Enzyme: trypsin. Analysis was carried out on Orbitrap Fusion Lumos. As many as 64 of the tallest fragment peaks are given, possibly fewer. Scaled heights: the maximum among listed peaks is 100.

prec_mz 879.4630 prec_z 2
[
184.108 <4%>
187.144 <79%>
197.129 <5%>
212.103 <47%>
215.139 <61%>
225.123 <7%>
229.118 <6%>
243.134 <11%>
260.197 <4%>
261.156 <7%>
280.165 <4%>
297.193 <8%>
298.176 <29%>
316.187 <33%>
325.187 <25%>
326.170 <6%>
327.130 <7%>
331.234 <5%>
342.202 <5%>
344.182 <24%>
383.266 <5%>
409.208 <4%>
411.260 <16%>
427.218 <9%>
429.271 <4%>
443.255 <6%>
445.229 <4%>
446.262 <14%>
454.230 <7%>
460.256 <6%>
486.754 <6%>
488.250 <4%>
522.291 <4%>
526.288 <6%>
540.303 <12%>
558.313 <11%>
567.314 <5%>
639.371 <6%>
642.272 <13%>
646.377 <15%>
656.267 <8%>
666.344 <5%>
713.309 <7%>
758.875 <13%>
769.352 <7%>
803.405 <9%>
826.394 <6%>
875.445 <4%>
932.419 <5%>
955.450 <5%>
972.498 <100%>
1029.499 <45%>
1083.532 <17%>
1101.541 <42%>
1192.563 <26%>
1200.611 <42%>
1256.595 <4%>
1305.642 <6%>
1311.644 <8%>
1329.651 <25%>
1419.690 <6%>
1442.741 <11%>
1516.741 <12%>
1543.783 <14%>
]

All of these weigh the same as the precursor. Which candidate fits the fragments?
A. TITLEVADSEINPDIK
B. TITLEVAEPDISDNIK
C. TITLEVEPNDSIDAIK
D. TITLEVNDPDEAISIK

Option C: TITLEVEPNDSIDAIK.

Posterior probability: 0.99
Peak annotations:
mz,ion
972.498,y9
187.144,a2
215.139,b2
212.103,int PN
1200.611,y11
1101.541,y10
316.187,b3
298.176,b3-H2O
1329.651,y12
344.182,int TLE
1083.532,y10-H2O
411.260,b4-H2O
646.377,y6
1543.783,y14
446.262,y4
642.272,int PNDSID
540.303,b5-H2O
558.313,b5
243.134,int LE
1442.741,y13
1311.644,y12-H2O
225.123,int LE-H2O
327.130,int PND
229.118,int EV
486.754,y9++
639.371,b6-H2O
326.170,int VEP
342.202,int LEV
331.234,y3
197.129,b2-H2O
429.271,b4
875.445,y8
184.108,int PN-CO
260.197,y2